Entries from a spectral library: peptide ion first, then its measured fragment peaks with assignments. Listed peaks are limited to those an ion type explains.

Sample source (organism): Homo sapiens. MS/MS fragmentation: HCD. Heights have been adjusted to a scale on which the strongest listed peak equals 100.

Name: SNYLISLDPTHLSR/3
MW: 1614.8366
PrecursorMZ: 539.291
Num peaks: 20
110.072 14 imm(H)
136.077 44 imm(Y)
173.130 32 internal-IS-CO
175.121 18 y1
199.182 36 internal-LI-CO
201.125 32 internal-IS
202.084 52 b2
227.178 14 internal-LI
249.162 14 internal-YL-CO
277.156 11 internal-YL
355.704 37 y6^2
365.148 25 b3
375.239 11 y3
413.217 23 y7^2
512.301 14 y4
513.276 37 y9^2
569.821 22 y10^2
710.400 100 y6
825.426 33 y7
1025.546 35 y9
Reliability: 99%

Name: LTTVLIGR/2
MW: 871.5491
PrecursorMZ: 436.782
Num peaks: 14
173.128 15 internal-TV-CO
175.119 11 y1
183.112 6 internal-TV-H2O
187.144 29 a2
197.128 14 b2-H2O
201.123 8 internal-TV
215.138 17 b2
232.140 9 y2
298.175 15 b3-H2O
345.224 25 y3
458.307 73 y4
557.374 42 y5
658.423 100 y6
759.469 32 y7
Reliability: 99%

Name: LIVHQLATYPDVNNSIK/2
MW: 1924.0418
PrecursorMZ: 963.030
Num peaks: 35
110.072 60 imm(H)
129.103 15 y1-H2O
147.113 22 y1
199.181 19 a2
227.176 30 b2
237.135 25 internal-VH
266.125 42 internal-HQ
347.229 13 y3
365.194 28 internal-VHQ
379.211 12 internal-HQL
435.309 27 a4
450.247 12 internal-HQLA
461.273 13 y4
463.304 52 b4
478.279 18 internal-IVHQ
575.316 24 y5
591.362 83 b5
674.384 32 y6
704.446 49 b6
775.484 42 b7
800.411 65 y14^2
849.947 18 y15^2
858.523 21 b8-H2O
876.532 19 b8
886.465 100 y8
1021.587 23 b9-H2O
1039.594 22 b9
1049.529 43 y9
1150.577 50 y10
1203.603 12 y11-H2O
1221.613 73 y11
1334.698 69 y12
1445.736 19 y13-NH3
1462.756 32 y13
1599.819 13 y14
Reliability: 99%